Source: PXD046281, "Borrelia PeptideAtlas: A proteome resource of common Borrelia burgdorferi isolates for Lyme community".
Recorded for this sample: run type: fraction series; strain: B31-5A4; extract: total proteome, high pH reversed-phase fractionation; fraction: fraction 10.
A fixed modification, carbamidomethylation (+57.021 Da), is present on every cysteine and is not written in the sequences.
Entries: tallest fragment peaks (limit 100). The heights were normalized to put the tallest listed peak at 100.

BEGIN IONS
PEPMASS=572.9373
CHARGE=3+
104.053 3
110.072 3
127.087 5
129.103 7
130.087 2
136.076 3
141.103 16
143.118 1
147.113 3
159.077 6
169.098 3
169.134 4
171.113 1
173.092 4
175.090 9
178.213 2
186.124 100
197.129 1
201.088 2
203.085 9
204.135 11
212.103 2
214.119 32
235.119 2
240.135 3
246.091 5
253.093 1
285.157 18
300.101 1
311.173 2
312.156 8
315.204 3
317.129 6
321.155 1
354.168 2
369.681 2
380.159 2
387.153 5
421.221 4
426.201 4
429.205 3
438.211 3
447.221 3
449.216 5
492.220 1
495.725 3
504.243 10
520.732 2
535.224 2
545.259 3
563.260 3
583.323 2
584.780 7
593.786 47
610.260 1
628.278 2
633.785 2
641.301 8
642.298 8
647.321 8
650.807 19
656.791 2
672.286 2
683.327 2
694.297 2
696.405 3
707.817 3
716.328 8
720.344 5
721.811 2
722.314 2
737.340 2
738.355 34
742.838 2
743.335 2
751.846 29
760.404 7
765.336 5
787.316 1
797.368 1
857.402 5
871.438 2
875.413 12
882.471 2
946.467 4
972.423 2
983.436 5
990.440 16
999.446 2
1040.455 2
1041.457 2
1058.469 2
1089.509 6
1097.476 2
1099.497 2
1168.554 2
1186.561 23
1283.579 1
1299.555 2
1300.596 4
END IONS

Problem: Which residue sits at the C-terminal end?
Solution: That is lysine (K).

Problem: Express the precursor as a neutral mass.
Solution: By the relation M = (m/z − 1.00728) × 3, M is 1715.790 Da.

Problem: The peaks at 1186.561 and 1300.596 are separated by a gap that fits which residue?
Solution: Gap of 114.035 observed, consistent with residue mass 114.043 for asparagine (N).

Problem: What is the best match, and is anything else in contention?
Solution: (+42.01)-GVAM(+15.99)NPVDHPHGGGEGK - 90%

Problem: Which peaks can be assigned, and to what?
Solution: 104.053 = imm(M), 110.072 = imm(H), 129.103 = y(1)-H2O, 130.087 = y(1)-NH3, 147.113 = y(1), 169.134 = PV-CO internal, 171.113 = a(2), 186.124 = y(2)-H2O, 197.129 = PV internal, 204.135 = y(2), 212.103 = NP internal, 235.119 = HP internal, 253.093 = DH internal, 311.173 = NPV internal, 312.156 = PVD internal, 321.155 = y(7)(2+), 369.681 = y(8)(2+), 426.201 = NPVD internal, 429.205 = HPHG internal, 438.211 = y(9)(2+), 447.221 = y(5), 449.216 = PVDH internal, 495.725 = y(10)(2+), 504.243 = y(6), 535.224 = PHGGGE internal, 545.259 = y(11)(2+), 584.780 = y(12)-H2O(2+), 593.786 = y(12)(2+), 628.278 = b(6), 641.301 = y(7), 642.298 = y(13)-NH3(2+), 650.807 = y(13)(2+), 683.327 = PVDHPH internal, 720.344 = y(8)-H2O, 738.355 = y(8), 857.402 = y(9)-H2O, 875.413 = y(9), 972.423 = y(10)-H2O, 990.440 = y(10), 1058.469 = b(10)-H2O, 1089.509 = y(11), 1168.554 = y(12)-H2O, 1186.561 = y(12), 1283.579 = y(13)-NH3, 1300.596 = y(13)